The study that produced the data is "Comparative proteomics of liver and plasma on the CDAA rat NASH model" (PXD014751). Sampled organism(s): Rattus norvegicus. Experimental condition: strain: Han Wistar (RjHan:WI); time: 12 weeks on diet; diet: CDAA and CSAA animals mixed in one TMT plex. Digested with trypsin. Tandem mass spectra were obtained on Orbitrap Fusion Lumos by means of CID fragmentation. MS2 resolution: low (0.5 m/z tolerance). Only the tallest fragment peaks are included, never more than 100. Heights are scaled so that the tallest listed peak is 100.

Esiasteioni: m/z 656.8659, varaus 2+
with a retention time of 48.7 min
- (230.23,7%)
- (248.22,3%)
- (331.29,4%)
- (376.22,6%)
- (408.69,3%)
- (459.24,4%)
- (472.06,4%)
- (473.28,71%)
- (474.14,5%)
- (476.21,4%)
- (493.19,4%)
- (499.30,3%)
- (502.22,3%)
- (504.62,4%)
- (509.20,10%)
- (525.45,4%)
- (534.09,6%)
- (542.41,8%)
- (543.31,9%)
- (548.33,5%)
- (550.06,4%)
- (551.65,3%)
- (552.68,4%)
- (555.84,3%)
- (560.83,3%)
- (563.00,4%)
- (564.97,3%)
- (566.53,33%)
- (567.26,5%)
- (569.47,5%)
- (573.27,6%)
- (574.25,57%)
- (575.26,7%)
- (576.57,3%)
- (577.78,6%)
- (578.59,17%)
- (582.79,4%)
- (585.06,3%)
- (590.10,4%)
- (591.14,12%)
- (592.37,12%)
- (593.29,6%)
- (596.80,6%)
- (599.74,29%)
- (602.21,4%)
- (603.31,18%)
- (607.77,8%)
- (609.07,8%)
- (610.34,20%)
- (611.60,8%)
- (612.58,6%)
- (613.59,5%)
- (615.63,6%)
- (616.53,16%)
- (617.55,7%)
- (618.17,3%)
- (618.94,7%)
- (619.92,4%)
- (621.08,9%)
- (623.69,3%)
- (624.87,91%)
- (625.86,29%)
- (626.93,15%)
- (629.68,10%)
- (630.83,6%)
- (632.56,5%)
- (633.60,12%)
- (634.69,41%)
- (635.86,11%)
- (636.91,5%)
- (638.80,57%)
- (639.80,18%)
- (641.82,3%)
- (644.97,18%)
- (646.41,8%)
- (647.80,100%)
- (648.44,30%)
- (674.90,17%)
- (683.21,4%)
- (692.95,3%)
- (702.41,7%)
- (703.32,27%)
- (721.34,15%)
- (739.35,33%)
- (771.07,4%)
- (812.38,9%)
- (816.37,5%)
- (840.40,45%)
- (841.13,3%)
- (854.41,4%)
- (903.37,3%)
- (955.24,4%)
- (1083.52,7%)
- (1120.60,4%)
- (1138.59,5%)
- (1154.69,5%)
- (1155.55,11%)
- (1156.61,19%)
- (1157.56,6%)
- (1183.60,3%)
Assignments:
376.22: y1
473.28: y2
610.34: y3
739.35: y4
854.41: y5
331.29: b1
459.24: b2
574.25: b3
703.32: b4
840.40: b5
592.37: y3-H2O
721.34: y4-H2O
812.38: a5
647.80: precursor-H2O++
474.14: y2 isotope
575.26: b3 isotope
Likeliest peptide: (+229.16)-TQDEHPK(+229.16)
Conf.: 0.99
Modifications: a TMT 6/10/11-plex tag on the N-terminus and a TMT 6/10/11-plex tag on K7
Molecular formula: C51[13C]8H95N13[15N]2O18
Error: -1.2 ppm
Backbone bonds with an ion: 6 of 6
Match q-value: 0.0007
Source protein: ASH2 like histone lysine methyltransferase complex subunit (Ash2l, A0A0G2JT90)
Order taken from the database: none